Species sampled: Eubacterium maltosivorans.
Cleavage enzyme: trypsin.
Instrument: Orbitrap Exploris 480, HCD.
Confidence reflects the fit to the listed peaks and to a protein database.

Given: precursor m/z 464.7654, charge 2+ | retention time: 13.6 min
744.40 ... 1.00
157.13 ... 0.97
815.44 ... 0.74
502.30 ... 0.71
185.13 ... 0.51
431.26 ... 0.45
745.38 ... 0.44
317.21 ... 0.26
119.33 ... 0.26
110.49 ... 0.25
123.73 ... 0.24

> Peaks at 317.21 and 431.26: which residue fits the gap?
Peak-to-peak difference 114.05; matches asparagine (N), residue mass 114.04.

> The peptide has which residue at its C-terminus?
Lysine, symbol K.

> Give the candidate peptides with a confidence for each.
LANQANLGK
Certainty: very high

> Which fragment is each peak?
157.13 [a2], 185.13 [b2], 317.21 [y3], 431.26 [y4], 502.30 [y5], 744.40 [y7], 815.44 [y8]

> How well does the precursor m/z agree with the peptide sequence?
Calc. m/z 464.7642, error +2.7 ppm.

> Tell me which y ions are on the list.
y3, y4, y5, y7 and y8.